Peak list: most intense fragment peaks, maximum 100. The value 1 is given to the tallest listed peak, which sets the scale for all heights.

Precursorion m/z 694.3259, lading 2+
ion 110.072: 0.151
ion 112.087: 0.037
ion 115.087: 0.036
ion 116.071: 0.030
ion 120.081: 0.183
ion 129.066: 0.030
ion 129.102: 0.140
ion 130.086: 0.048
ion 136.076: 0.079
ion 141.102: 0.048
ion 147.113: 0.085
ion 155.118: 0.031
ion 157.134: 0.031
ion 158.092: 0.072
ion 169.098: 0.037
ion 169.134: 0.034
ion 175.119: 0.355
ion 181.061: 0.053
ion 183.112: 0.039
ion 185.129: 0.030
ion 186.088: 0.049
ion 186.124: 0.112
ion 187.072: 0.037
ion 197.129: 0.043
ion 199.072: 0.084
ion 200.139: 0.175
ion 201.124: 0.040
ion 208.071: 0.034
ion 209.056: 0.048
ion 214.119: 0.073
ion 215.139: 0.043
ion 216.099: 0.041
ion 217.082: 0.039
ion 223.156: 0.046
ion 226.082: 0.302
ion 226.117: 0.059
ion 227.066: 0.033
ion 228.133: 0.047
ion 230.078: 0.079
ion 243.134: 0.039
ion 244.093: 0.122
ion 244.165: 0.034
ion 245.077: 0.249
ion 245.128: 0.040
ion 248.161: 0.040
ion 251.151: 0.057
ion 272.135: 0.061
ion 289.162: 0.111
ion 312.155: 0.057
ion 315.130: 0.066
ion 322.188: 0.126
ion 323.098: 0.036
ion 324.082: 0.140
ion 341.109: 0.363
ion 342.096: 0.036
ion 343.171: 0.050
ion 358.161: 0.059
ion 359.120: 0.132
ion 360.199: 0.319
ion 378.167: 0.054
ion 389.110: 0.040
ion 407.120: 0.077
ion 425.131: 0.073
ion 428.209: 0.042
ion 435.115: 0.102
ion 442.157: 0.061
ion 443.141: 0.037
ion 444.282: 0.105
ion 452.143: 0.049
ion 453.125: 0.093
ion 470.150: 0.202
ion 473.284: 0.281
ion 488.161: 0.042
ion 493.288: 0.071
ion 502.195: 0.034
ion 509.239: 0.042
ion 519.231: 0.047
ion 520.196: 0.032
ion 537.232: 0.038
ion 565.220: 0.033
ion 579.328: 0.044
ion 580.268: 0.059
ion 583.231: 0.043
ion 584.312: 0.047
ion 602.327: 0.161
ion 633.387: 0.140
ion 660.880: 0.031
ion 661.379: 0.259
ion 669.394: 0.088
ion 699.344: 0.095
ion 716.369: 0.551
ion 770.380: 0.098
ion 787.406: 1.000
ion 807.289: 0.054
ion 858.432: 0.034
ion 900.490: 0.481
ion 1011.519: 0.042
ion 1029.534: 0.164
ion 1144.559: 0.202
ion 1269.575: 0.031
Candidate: ENDELANEIANR
Est. probability: 0.99
Mods: none
Formula: C55H90N18O24
Theoretical neutral mass: 1386.6375 Da
Precursor error: -0.2 ppm
Bond coverage: 10 of 11
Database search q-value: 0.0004
Measured neutral mass: 1386.637 Da
Stretches of unproven order: E1-N2
Marked peaks: 112.087 Imm-R-NH3; 157.134 internal-LA-CO; 158.092 y1-NH3; 175.119 y1; 185.129 internal-LA; 186.088 internal-AN; 215.139 internal-EL-CO; 216.099 a2; 217.082 internal-DE-CO; 226.082 b2-H2O; 227.066 b2-NH3; 230.078 internal-ND; 243.134 internal-EL; 244.093 b2; 245.077 internal-DE; 272.135 y2-NH3; 289.162 y2; 315.130 internal-ANE; 341.109 b3-H2O; 342.096 b3-NH3; 343.171 y3-NH3; 358.161 internal-DEL; 359.120 b3; 360.199 y3; 470.150 b4-H2O; 473.284 y4; 488.161 b4; 583.231 b5-H2O; 584.312 y5-H2O; 602.327 y5; 699.344 y6-NH3; 716.369 y6; 770.380 y7-NH3; 787.406 y7; 900.490 y8; 1011.519 y9-H2O; 1029.534 y9; 1144.559 y10

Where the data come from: Organisms in this study: Spodoptera frugiperda and Trichoplusia ni. Conditions of this sample: strain: Sf21; material: cells; extract: tryptic peptides, high pH reversed-phase prefractionated; method: MaxQuant Andromeda peak list, HCD FTMS. Enzyme: trypsin. Processing: isotope clusters collapsed and converted to charge 1; other peaks left as measured.